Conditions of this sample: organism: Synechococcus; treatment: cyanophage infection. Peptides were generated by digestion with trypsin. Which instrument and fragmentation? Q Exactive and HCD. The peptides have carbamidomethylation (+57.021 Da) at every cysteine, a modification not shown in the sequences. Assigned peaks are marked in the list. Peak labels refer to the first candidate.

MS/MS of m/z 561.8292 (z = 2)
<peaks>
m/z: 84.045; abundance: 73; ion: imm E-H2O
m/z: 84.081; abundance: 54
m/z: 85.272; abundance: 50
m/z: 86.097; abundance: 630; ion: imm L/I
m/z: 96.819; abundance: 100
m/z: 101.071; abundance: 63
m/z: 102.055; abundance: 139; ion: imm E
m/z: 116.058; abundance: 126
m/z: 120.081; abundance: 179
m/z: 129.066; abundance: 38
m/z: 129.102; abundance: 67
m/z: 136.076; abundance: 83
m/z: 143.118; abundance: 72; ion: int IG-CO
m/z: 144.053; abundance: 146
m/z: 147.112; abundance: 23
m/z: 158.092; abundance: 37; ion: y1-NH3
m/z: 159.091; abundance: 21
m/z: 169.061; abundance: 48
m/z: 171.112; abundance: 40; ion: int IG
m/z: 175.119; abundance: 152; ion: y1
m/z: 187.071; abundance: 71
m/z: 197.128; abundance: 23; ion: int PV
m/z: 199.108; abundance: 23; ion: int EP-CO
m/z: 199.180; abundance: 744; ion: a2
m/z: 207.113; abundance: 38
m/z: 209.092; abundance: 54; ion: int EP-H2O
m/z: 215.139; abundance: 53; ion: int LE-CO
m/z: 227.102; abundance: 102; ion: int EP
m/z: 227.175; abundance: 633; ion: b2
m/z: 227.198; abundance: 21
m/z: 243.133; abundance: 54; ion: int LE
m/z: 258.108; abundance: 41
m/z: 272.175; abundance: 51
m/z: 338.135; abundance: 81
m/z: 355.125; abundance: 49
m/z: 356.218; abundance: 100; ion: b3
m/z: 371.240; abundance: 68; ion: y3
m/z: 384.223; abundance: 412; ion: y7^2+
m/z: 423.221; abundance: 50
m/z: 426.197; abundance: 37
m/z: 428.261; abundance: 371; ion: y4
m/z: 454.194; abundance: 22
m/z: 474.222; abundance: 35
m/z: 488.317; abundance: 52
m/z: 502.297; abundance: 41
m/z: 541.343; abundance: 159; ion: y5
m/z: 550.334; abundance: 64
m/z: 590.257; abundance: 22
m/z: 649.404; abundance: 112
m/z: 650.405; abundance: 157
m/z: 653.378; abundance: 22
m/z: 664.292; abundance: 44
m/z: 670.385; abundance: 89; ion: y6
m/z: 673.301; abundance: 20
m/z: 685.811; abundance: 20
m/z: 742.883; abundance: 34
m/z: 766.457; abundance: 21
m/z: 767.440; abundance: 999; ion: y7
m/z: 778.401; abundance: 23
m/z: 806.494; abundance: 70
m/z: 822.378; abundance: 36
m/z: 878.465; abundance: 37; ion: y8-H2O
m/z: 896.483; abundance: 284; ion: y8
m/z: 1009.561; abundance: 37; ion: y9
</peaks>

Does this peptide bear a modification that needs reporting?
The answer is no.

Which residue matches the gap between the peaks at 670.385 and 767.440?
The gap equals 97.055 and corresponds to proline (P), which has a residue mass of 97.053.

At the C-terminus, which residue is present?
It is arginine (R).

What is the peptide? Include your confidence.
LLEPEIGPVR
Match confidence: 99%